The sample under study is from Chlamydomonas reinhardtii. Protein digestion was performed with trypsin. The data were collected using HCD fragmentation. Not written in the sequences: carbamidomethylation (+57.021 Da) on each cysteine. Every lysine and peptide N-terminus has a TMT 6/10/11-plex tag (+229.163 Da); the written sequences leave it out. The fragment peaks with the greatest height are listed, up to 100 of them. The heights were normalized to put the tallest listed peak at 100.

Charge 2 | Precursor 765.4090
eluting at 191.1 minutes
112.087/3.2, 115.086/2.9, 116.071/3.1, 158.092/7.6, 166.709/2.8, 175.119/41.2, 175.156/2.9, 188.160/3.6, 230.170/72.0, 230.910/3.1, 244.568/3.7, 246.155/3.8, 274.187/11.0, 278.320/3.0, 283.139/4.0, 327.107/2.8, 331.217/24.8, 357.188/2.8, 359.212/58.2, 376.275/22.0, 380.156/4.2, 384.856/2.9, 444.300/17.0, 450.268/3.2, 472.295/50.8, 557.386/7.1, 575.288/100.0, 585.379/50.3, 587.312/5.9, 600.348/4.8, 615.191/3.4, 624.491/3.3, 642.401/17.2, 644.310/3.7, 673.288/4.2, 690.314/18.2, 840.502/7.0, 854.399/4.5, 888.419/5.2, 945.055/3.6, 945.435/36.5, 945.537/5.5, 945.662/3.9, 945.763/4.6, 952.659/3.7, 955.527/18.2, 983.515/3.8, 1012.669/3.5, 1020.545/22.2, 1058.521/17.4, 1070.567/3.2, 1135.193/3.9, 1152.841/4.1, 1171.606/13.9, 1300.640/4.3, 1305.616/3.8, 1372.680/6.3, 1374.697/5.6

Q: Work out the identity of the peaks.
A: immonium R-NH3 112.087, y1-NH3 158.092, y1 175.119, whole tag 230.170, y2 246.155, a1 331.217, y3-NH3 357.188, b1 359.212, a2 444.300, b2 472.295, a3 557.386, y5 575.288, b3 585.379, b4 642.401, y6-NH3 673.288, y6 690.314, b6 840.502, y8 888.419, y9 945.435, b7 955.527, y10 1058.521, y11 1171.606

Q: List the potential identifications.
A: ELIGPTDSNQAR
Certainty: very high

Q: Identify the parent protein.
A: Nucleoside diphosphate kinase (CHLRE_12g558700v5, A8JGW5), residues 174 to 185.

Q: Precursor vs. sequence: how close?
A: Calculated m/z: 765.4097; error: -0.9 ppm.

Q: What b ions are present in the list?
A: b1, b2, b3, b4, b6 and b7.